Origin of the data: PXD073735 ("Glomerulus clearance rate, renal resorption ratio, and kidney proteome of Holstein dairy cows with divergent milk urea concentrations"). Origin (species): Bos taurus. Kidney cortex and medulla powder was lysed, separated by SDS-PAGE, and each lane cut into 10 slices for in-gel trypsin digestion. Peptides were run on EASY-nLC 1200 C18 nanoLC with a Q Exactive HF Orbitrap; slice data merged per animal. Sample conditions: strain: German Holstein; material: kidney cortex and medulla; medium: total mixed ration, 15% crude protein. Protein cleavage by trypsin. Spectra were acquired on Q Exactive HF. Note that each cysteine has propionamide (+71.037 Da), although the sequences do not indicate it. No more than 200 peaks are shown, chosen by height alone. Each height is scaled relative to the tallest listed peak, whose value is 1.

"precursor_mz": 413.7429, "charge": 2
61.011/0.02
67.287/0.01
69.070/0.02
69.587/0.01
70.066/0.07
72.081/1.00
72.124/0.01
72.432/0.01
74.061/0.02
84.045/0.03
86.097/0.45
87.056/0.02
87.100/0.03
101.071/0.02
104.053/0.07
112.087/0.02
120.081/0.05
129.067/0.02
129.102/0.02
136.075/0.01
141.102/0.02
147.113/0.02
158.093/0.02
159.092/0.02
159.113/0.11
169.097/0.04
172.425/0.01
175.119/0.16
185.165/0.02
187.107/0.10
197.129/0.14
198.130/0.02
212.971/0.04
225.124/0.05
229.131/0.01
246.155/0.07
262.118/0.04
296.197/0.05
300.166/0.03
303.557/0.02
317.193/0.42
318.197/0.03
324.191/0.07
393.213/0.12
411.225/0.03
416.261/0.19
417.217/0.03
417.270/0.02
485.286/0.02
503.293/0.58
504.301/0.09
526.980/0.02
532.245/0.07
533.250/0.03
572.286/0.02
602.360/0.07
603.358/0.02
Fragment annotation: 72.081: Imm-V, 84.045: a1, 86.097: Imm-L/I, 87.100: Imm-L/I M+1, 101.071: Imm-Q, 112.087: Imm-R-NH3, 158.093: y1-NH3, 159.113: int VS-CO, 169.097: int VS-H2O, 175.119: y1, 187.107: int VS, 197.129: a2, 198.130: a2 M+1, 225.124: b2, 229.131: y2-NH3, 246.155: y2, 296.197: a3, 300.166: y3-NH3, 317.193: y3, 318.197: y3 M+1, 324.191: b3, 393.213: b4-H2O, 411.225: b4, 416.261: y4, 485.286: y5-H2O, 503.293: y5, 504.301: y5 M+1, 602.360: y6, 603.358: y6 M+1
Assignment: [-17.0265]-QIVSVAAR, probability 0.99
Mods: cyclisation to pyroglutamate on the N-terminus; Theoretical neutral mass: 825.4709 Da; Mass error: +0.5 ppm; Share of listed intensity explained: 84%; Bond coverage: 6 of 7; Organism: Bos taurus; Neutral mass: 825.471 Da; Order not shown by the fragments: Q1-I2